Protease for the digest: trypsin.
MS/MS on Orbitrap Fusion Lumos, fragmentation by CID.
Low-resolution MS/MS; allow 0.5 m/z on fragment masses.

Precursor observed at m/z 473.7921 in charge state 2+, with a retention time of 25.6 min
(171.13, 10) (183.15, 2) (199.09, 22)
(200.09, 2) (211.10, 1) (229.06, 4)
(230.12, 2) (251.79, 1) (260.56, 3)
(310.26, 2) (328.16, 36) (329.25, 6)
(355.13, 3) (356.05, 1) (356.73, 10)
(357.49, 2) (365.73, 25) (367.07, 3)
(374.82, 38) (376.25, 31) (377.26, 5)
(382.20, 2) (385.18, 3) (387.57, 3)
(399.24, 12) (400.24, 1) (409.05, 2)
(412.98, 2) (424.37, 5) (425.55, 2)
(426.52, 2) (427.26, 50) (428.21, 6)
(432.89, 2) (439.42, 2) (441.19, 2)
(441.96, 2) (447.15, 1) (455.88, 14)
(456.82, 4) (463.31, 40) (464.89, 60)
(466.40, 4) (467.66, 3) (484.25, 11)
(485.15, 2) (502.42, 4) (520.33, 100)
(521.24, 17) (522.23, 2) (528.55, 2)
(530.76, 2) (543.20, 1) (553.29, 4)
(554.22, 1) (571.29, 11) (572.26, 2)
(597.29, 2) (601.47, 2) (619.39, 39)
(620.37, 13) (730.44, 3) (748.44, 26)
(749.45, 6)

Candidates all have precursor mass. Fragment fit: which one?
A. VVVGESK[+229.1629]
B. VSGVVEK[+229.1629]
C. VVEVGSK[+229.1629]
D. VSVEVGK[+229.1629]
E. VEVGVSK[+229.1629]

VVEVGSK[+229.1629], option C. Matched b and y ions stand at 9 for A, 4 for B, 13 for C, 4 for D and 10 for E.

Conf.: 99%
Matched peaks:
171.13,a2
199.09,b2
328.16,b3
365.73,y5-18^2
374.82,y5^2
376.25,y1
377.26,y1 M+1
399.24,a4
424.37,y6^2
427.26,b4
428.21,b4 M+1
463.31,y2
464.89,precursor-18^2
466.40,b5-18
484.25,b5
485.15,b5 M+1
520.33,y3
521.24,y3 M+1
553.29,b6-18
554.22,b6-18 M+1
571.29,b6
572.26,b6 M+1
619.39,y4
620.37,y4 M+1
730.44,y5-18
748.44,y5
749.45,y5 M+1